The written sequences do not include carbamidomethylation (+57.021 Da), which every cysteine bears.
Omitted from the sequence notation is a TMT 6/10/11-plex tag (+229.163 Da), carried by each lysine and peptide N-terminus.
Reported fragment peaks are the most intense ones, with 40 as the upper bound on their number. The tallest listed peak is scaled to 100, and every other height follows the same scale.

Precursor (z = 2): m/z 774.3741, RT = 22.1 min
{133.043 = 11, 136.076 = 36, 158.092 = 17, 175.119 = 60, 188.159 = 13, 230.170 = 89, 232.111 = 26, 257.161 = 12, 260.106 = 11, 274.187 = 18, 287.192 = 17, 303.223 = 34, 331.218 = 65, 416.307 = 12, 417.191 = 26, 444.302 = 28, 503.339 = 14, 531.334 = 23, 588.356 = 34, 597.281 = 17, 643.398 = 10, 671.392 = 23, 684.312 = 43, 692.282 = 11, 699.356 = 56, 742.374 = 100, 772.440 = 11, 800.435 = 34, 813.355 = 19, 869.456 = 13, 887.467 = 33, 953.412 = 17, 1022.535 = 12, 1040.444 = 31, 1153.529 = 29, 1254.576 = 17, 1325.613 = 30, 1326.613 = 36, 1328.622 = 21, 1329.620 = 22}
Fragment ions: 175.119 (y1) | 274.187 (y2) | 597.281 (y4) | 684.312 (y5) | 813.355 (y6) | 331.218 (b1) | 444.302 (b2) | 531.334 (b3) | 588.356 (b4) | 158.092 (y1-NH3) | 257.161 (y2-NH3) | 417.191 (y3-NH3) | 953.412 (y8-CH4SO) | 1040.444 (y9-CH4SO) | 1153.529 (y10-CH4SO) | 671.392 (b5-CH4SO) | 800.435 (b6-CH4SO) | 887.467 (b7-CH4SO) | 303.223 (a1) | 416.307 (a2) | 503.339 (a3) | 742.374 (prec-CH4SO^2) | 232.111 (int CV-CO) | 260.106 (int CV) | 133.043 (Imm-C(cam)) | 136.076 (Imm-Y) | 230.170 (cleaved tag)
Interpretation: TLSGM[Oxidation]ESYCVR 99%
Modifications: oxidation on M5; Calculated monoisotopic mass: 1546.7323 Da; Error: +0.9 ppm; Bond coverage: 9 of 10; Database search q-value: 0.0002; From protein: T-complex protein 1 subunit delta (Cct4, Q7TPB1); Protein positions: 442-452; Measured neutral mass: 1546.734 Da; Residues the ladder does not order: Y8-C9

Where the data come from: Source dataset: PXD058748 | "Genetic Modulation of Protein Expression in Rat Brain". This sample is of Rattus norvegicus origin. Proteins were cut into peptides with trypsin. MS2 spectra: HCD, acquired on Orbitrap Fusion.